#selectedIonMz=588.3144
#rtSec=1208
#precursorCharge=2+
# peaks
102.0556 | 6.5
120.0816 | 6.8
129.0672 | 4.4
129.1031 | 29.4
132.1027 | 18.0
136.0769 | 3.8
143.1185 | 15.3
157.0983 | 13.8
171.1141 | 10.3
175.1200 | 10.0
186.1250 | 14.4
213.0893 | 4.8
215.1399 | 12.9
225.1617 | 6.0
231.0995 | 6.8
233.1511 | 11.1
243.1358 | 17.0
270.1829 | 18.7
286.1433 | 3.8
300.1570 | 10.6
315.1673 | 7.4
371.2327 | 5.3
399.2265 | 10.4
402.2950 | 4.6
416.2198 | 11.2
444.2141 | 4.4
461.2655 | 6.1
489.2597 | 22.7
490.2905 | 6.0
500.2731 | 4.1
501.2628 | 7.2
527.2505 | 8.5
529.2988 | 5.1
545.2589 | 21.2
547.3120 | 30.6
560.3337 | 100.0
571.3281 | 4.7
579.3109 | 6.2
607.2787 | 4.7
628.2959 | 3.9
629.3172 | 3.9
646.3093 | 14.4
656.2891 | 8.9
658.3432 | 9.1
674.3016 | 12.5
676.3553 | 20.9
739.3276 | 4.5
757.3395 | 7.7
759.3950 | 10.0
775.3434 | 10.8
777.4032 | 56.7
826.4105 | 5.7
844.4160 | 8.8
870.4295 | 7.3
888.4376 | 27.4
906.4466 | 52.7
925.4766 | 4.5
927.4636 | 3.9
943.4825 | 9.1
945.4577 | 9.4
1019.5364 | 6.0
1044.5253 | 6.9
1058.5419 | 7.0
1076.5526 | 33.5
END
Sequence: VGIETEGKETL
Conf.: high, 99%
Competing matches: none
Error: +5.2 ppm; Share of listed intensity explained: 64%; Bonds covered: 9 of 10; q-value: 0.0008
Fragment ions: 777.4032 (y7), 906.4466 (y8), 1076.5526 (y10), 547.3120 (y5), 129.1031 (a2), 888.4376 (y8-H2O), 676.3553 (y6), 270.1829 (b3), 132.1027 (y1), 243.1358 (internal IE), 143.1185 (internal GI-CO), 186.1250 (internal GK), 157.0983 (b2), 215.1399 (y2-H2O), 416.2198 (internal TEGK), 233.1511 (y2), 300.1570 (internal GIE), 399.2265 (b4), 171.1141 (internal GI), 759.3950 (y7-H2O), 658.3432 (y6-H2O), 943.4825 (b9), 315.1673 (internal EGK), 501.2628 (y9-H2O²⁺), 1058.5419 (y10-H2O), 1044.5253 (b10), 231.0995 (internal ET), 102.0556 (Imm-E), 579.3109 (parent-H2O²⁺), 490.2905 (y4), 1019.5364 (y9), 371.2327 (a4), 529.2988 (y5-H2O), 213.0893 (internal ET-H2O), 925.4766 (b9-H2O), 444.2141 (internal EGKE), 500.2731 (b5), 629.3172 (b6)

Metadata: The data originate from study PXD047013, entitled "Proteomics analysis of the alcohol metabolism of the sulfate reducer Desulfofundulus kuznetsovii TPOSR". Organism(s): Desulfofundulus sp. TPOSR. Sample conditions: strain: TPOSR (DSM 110707); genome: GCF_011393055.1; material: cells; treatment: methanol (20 mM) as electron donor; time: mid-exponential phase. enzyme=trypsin. MS/MS on Orbitrap Exploris 480, fragmentation by HCD.